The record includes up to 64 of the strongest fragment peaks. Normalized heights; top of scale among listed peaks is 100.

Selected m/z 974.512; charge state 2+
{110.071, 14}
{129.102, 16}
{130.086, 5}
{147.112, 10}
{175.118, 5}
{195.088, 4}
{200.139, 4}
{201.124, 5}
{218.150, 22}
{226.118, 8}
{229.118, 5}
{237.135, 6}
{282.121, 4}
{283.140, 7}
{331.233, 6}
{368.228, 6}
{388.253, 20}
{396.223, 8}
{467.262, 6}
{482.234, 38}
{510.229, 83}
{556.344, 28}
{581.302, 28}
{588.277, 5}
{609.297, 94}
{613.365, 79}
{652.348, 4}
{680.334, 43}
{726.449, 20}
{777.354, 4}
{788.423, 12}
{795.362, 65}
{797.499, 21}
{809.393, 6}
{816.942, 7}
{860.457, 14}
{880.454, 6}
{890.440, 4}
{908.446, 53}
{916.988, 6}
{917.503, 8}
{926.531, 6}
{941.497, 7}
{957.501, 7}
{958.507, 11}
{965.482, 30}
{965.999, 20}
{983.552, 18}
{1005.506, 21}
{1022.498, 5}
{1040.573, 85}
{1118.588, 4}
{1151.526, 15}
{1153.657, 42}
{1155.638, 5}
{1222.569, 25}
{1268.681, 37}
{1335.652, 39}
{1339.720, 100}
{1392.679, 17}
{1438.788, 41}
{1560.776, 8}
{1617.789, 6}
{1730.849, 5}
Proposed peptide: DLSGHVADIGGEAIGPAGLAK (prob. 0.99)
Formula: C84H138N24O29
Theoretical neutral mass: 1947.0062 Da
Explained intensity: 88%
Bond coverage: 19 of 20
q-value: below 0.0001
Stretches of unproven order: P16-A17
Fragment ions:
{110.071, 14} immonium H
{129.102, 16} y1-H2O
{130.086, 5} y1-NH3
{147.112, 10} y1
{175.118, 5} ?
{195.088, 4} internal-GH
{200.139, 4} y2-H2O
{201.124, 5} a2
{218.150, 22} y2
{226.118, 8} internal-GPA
{229.118, 5} b2
{237.135, 6} internal-HV
{282.121, 4} internal-SGH
{283.140, 7} internal-GPAG
{331.233, 6} y3
{368.228, 6} ?
{388.253, 20} y4
{396.223, 8} ?
{467.262, 6} ?
{482.234, 38} a5
{510.229, 83} b5
{556.344, 28} y6
{581.302, 28} a6
{588.277, 5} ?
{609.297, 94} b6
{613.365, 79} y7
{652.348, 4} ?
{680.334, 43} b7
{726.449, 20} y8
{777.354, 4} b8-H2O
{788.423, 12} y17^2
{795.362, 65} b8
{797.499, 21} ?
{809.393, 6} b18^2
{816.942, 7} y18^2
{860.457, 14} y19^2
{880.454, 6} a9
{890.440, 4} b9-H2O
{908.446, 53} b9
{916.988, 6} y20^2
{917.503, 8} ?
{926.531, 6} y10
{941.497, 7} ?
{957.501, 7} ?
{958.507, 11} ?
{965.482, 30} ?
{965.999, 20} parent-NH3^2
{983.552, 18} y11
{1005.506, 21} ?
{1022.498, 5} b11
{1040.573, 85} y12
{1118.588, 4} ?
{1151.526, 15} b12
{1153.657, 42} y13
{1155.638, 5} ?
{1222.569, 25} b13
{1268.681, 37} y14
{1335.652, 39} b14
{1339.720, 100} y15
{1392.679, 17} b15
{1438.788, 41} y16
{1560.776, 8} b17
{1617.789, 6} b18
{1730.849, 5} ?

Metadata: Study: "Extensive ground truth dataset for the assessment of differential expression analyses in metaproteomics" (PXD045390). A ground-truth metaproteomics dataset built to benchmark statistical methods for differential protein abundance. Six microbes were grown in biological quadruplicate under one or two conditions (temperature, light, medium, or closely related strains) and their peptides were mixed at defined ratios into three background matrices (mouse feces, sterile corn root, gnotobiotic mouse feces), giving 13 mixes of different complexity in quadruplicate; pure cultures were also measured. Digestion of the proteins employed trypsin. Setup: Orbitrap Exploris 480, HCD.